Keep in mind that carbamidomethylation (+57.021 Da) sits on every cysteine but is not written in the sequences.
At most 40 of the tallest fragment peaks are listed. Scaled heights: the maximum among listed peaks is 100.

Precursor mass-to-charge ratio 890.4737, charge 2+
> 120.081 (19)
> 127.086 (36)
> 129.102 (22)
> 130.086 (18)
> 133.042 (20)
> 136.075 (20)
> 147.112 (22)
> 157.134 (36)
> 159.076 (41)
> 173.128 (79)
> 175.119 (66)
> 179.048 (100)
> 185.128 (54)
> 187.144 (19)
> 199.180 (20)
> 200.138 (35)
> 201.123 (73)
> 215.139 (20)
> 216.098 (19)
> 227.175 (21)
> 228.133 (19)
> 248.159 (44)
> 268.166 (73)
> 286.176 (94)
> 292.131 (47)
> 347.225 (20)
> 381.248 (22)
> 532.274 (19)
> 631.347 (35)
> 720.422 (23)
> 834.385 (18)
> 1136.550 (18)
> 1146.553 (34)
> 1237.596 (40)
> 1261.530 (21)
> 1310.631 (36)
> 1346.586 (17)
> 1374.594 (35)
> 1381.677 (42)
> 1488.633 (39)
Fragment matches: 129.102: y1-H2O, 130.086: y1-NH3, 133.042: Imm-C(cam), 136.075: Imm-Y, 147.112: y1, 157.134: a2, 185.128: b2, 248.159: y2, 268.166: b3-H2O, 286.176: b3, 347.225: y3, 381.248: b4-H2O, 720.422: y6, 1310.631: y11, 1381.677: y12
Matches:
#1 AITIASQTNCPLYVTK (99%)
Explained intensity: 38%
Backbone bonds with an ion: 8 of 15
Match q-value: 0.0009
Source protein: Dihydropyrimidinase-related protein 3 (DPYSL3, Q14195)
Residues: 239-254
Protein's organism: Homo sapiens

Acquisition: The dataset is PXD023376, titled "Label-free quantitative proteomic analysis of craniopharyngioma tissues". Origin (species): Homo sapiens. The enzyme used for digestion was trypsin. MS instrument: Q Exactive Plus | fragmentation: HCD.